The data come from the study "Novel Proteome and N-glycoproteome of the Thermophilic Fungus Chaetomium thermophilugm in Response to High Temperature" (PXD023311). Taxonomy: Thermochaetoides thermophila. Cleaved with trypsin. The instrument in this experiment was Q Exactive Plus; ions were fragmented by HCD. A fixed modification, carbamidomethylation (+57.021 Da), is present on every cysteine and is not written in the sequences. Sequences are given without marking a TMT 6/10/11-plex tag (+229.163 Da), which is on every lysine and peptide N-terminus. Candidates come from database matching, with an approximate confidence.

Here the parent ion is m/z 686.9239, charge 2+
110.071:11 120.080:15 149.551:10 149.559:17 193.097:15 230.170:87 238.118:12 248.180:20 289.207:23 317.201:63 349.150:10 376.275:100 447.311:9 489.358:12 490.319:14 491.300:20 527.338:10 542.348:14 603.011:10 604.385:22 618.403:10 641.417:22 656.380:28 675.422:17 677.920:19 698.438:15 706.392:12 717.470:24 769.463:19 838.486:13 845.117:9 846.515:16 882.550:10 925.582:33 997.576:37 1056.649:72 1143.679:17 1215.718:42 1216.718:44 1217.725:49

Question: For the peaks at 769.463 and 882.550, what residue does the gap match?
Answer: gap=113.087; residue=leucine or isoleucine (L/I); residue mass=113.084

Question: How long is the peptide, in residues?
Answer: Residue count: 8.

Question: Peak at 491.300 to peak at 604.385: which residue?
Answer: Between the peaks lies a gap of 113.085, matching leucine or isoleucine (L/I), for which the residue mass is 113.084.

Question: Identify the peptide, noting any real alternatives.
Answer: SPLELLDK
Estimated probability: 99%

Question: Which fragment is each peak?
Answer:
230.170 → whole tag
289.207 → a1
317.201 → b1
376.275 → y1
491.300 → y2
527.338 → b3
604.385 → y3
656.380 → b4
677.920 → p-H2O 2+
717.470 → y4
769.463 → b5
846.515 → y5
882.550 → b6
997.576 → b7
1056.649 → y7

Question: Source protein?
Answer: MGS207 protein (CTHT_0003080, G0RZI5, Chaetomium thermophilum), residues 217 to 224.

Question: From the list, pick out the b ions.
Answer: b1, b3, b4, b5, b6 and b7.

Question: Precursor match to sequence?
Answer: m/z (calc) = 686.9262; error = -3.4 ppm.

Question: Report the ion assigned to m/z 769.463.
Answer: Assignment for m/z 769.463: b5, i.e. the first 5 residues (SPLEL), charge 1+.